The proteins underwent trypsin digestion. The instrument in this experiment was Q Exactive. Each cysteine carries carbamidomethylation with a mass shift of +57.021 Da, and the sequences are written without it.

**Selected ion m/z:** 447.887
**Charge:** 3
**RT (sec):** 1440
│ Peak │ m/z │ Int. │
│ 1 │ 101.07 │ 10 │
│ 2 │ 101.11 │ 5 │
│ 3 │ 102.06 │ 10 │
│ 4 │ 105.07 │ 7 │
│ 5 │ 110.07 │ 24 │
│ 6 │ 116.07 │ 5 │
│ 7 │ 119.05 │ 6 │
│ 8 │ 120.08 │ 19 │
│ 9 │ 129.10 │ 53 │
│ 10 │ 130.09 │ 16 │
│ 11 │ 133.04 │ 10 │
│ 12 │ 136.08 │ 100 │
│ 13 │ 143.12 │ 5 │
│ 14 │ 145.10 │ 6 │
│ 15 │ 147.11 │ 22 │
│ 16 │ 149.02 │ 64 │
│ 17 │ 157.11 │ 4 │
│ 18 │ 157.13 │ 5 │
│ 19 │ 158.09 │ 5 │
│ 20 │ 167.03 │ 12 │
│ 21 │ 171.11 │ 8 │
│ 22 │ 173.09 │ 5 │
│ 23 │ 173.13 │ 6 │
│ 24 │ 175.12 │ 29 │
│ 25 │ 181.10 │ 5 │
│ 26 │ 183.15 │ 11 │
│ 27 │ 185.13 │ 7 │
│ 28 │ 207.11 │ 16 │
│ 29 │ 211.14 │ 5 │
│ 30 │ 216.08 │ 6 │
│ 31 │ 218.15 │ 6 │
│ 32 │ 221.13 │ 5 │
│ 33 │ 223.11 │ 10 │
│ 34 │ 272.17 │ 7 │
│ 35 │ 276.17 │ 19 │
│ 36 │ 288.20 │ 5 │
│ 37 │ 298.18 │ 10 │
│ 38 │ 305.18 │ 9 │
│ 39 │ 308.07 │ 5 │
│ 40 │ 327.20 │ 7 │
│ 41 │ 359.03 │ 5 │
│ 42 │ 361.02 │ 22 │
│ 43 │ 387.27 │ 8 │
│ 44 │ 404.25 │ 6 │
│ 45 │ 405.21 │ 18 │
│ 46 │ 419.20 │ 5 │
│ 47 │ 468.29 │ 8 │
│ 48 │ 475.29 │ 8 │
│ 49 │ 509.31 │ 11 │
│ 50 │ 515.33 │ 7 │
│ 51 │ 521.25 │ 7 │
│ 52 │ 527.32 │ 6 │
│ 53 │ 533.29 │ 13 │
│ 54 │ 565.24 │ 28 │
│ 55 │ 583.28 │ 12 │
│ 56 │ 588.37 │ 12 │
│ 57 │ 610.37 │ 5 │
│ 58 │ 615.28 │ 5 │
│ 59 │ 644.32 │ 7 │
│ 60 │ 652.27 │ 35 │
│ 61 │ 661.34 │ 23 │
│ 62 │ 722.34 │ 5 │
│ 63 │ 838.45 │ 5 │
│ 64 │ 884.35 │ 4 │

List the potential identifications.
KTPLSYSCETR (confidence 99%)

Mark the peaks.
175.12 is y1 | 276.17 is y2 | 405.21 is y3 | 565.24 is y4 | 652.27 is y5 | 327.20 is b3 | 527.32 is b5 | 157.11 is y1-H2O | 158.09 is y1-NH3 | 884.35 is y7-H2O | 509.31 is b5-H2O | 101.11 is a1 | 298.18 is PLS internal | 102.06 is imm(E) | 133.04 is imm(C(cam)) | 136.08 is imm(Y)

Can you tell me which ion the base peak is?
The peak at m/z 136.08 is the ion imm(Y), which here means the immonium ion of tyrosine.